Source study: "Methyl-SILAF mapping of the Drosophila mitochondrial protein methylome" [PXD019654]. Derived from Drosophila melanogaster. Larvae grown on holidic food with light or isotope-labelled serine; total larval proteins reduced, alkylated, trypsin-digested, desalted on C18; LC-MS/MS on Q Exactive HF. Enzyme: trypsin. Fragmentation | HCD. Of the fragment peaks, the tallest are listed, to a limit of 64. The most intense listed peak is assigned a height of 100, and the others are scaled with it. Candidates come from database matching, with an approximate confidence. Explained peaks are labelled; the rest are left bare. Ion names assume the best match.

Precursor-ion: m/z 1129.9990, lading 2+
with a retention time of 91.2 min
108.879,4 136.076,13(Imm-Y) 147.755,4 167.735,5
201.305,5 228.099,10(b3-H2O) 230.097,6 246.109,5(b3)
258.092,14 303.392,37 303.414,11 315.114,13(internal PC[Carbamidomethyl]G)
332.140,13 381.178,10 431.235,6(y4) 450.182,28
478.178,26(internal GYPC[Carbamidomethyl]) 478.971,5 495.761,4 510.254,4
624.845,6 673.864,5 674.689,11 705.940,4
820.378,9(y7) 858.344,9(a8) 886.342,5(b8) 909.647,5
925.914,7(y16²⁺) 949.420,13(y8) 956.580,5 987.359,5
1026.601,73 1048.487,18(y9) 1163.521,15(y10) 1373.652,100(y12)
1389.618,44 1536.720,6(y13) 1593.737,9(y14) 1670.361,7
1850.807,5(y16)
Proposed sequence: STGYPC[Carbamidomethyl]GYPIDVEC[Carbamidomethyl]TQGQAR (almost certain)
Theoretical neutral mass: 2257.9732 Da
Error: +4.5 ppm
Cleavages seen: 10 of 19
Source protein: Isoform A of Protein obstructor-E (obst-E, Q9VMM6-2)
Organism: Drosophila melanogaster